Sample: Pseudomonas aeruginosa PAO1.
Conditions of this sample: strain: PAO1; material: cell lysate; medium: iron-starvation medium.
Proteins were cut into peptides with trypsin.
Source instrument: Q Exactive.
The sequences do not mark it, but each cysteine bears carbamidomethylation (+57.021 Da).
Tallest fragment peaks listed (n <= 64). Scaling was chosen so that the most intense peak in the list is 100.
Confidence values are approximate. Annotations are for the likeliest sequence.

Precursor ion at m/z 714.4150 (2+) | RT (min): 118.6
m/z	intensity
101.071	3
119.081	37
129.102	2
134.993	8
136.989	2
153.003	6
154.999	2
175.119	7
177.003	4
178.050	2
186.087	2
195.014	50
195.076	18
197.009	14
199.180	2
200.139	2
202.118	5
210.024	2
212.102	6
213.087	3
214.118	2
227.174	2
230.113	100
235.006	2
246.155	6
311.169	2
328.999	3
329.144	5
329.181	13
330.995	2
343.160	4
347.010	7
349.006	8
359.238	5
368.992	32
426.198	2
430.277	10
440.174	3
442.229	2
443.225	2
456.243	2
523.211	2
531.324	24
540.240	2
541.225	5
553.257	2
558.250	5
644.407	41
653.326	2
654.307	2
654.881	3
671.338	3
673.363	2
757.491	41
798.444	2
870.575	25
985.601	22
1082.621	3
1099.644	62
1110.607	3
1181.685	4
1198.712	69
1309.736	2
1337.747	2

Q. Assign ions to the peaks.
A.
175.119 → y1
246.155 → y2
359.238 → y3
430.277 → y4
531.324 → y5
644.407 → y6
757.491 → y7
870.575 → y8
985.601 → y9
1099.644 → y10
1198.712 → y11
230.113 → b2
329.181 → b3
443.225 → b4
558.250 → b5
671.338 → b6
1082.621 → y10-NH3
1181.685 → y11-NH3
1309.736 → y12-NH3
654.881 → y12-H2O²⁺
212.102 → b2-H2O
213.087 → b2-NH3
311.169 → b3-H2O
426.198 → b4-NH3
540.240 → b5-H2O
541.225 → b5-NH3
653.326 → b6-H2O
654.307 → b6-NH3
202.118 → a2
199.180 → int LL-CO
214.118 → int VN
227.174 → int LL
329.144 → int VND
343.160 → int NDL
442.229 → int VNDL
456.243 → int NDLL
101.071 → immonium Q

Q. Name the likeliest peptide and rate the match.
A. TQVNDLLLTALAR [secure, 99%]

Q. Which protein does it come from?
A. Probable non-ribosomal peptide synthetase (PA2402, Q9I179), residues 1326 to 1338 (shared; other genes: 1).

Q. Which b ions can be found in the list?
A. b2, b3, b4, b5 and b6.